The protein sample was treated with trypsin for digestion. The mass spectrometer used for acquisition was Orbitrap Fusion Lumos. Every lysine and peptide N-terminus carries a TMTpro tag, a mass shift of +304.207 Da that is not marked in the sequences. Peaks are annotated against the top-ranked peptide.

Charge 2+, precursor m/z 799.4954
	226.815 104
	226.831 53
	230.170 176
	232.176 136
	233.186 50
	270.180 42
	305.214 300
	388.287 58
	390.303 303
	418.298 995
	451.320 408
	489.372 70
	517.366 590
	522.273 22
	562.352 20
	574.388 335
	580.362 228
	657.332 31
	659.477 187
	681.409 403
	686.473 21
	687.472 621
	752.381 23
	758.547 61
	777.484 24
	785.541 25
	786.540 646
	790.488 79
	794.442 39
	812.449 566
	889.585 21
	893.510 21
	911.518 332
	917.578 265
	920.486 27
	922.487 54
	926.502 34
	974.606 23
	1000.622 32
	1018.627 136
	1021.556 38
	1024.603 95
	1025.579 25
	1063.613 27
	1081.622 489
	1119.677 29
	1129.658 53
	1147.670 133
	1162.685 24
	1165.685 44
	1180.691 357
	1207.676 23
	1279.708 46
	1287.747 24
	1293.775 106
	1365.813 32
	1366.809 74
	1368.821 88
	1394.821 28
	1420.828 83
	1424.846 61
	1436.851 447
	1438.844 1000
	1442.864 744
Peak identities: 451.320 y1 +K | 580.362 y2 +E | 681.409 y3 +T | 812.449 y4 +M | 911.518 y5 +V | 1024.603 y6 +L | 1081.622 y7 +G | 1180.691 y8 +V | 418.298 b1 +L | 517.366 b2 +V | 574.388 b3 +G | 687.472 b4 +L | 786.540 b5 +V | 917.578 b6 +M | 1018.627 b7 +T | 1147.670 b8 +E | 562.352 y2-H2O | 794.442 y4-H2O | 893.510 y5-H2O | 1063.613 y7-H2O | 1162.685 y8-H2O | 1000.622 b7-H2O | 1129.658 b8-H2O | 390.303 a1 | 489.372 a2 | 659.477 a4 | 758.547 a5 | 889.585 a6 | 1119.677 a8 | 790.488 prec-H2O(2+) | 270.180 VGL internal | 305.214 whole tag
Suggested sequence: LVGLVMTEK
P(correct): 0.99
Elemental formula: C60[13C]14H130N12[15N]4O19S
Calculated monoisotopic mass: 1596.9770 Da
Cleavages seen: 8 of 8
Observed mass: 1596.976 Da
Order not fixed by the main ion series: none